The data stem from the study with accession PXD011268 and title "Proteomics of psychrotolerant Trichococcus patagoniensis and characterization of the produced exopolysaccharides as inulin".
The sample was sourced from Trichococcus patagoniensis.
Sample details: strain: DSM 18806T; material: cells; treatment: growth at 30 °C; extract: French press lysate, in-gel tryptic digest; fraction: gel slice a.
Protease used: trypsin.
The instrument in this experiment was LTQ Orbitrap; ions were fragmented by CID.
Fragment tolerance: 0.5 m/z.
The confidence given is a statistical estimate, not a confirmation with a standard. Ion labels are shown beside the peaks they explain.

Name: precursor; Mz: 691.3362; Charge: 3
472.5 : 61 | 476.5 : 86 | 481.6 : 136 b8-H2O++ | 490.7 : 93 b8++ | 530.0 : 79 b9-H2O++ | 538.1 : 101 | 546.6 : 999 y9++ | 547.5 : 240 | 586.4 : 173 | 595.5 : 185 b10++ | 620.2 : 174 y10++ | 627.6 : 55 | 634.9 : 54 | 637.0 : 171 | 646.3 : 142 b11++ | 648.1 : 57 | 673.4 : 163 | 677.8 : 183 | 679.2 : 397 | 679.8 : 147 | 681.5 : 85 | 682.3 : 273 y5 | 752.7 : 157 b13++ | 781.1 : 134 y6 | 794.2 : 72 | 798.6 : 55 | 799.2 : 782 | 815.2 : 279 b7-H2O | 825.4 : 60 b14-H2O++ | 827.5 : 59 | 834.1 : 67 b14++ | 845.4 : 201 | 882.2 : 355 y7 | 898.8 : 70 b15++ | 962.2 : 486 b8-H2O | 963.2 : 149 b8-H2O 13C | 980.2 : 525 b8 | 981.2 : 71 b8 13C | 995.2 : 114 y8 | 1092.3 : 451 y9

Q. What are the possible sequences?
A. EPKDTDFFPLTVNYEEK (almost certain)

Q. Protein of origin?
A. Polyribonucleotide nucleotidyltransferase (pnp, A0A2T5IRH4), residues 49 to 65.

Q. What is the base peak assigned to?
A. m/z: 546.6 | Ion: y9++ | Description: the last 9 residues (PLTVNYEEK), charge 2+